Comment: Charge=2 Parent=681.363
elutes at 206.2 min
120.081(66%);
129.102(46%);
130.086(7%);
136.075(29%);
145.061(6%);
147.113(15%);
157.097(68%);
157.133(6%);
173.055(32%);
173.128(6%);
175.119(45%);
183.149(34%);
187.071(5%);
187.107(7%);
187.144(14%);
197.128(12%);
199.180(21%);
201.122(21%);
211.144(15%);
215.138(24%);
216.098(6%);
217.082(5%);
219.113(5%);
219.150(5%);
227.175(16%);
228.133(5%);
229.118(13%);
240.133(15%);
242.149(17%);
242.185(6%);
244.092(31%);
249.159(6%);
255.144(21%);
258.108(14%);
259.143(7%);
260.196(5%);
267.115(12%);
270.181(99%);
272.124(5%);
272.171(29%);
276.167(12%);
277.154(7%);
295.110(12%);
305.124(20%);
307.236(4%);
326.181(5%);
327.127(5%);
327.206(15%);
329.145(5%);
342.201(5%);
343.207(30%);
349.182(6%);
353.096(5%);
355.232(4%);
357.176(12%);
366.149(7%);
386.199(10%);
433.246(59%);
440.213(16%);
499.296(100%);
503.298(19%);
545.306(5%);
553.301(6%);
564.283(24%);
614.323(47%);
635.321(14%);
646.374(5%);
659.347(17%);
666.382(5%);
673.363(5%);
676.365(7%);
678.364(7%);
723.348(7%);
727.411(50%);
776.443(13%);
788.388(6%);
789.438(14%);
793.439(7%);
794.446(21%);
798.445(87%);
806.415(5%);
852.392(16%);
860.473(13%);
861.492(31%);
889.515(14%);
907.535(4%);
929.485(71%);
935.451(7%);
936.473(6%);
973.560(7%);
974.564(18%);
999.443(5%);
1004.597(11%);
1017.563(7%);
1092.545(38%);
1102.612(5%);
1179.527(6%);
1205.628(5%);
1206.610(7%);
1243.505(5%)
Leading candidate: (+43.01)-LLYMAIDGVAPR
Posterior probability: 0.99
PTMs: carbamylation on the N-terminus
Theoretical neutral mass: 1360.7173 Da
Cleavages seen: 10 of 11
Source protein: 5'-3' exoribonuclease 2 (XRN2, Q9H0D6)
Organism: Homo sapiens
Peaks accounted for: 129.102 is a_1; 136.075 is immonium Y; 145.061 is internal-DG-28; 157.097 is b_1; 173.055 is internal-DG; 175.119 is y_1; 201.122 is internal-ID-28; 228.133 is internal-GVA; 229.118 is internal-ID; 242.185 is a_2; 249.159 is internal-LY-28; 255.144 is y_2-17; 267.115 is internal-YM-28; 270.181 is b_2; 272.124 is internal-DGV; 272.171 is y_2; 277.154 is internal-LY; 295.110 is internal-YM; 326.181 is y_3-17; 343.207 is y_3; 357.176 is internal-AIDG; 366.149 is internal-YMA; 433.246 is b_3; 499.296 is y_5; 564.283 is b_4; 614.323 is y_6; 635.321 is b_5; 727.411 is y_7; 798.445 is y_8; 929.485 is y_9; 1092.545 is y_10; 1205.628 is y_11

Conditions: The sample material stems from Homo sapiens. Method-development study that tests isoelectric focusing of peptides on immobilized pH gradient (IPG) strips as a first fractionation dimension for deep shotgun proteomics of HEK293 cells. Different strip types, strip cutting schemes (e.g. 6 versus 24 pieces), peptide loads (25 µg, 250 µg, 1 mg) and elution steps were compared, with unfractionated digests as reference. Experimental condition: run type: fraction series; strain: HEK293; material: cells; dose: 250 µg peptide; fraction: 01. The peptides result from digestion with trypsin. The method of fragmentation was HCD.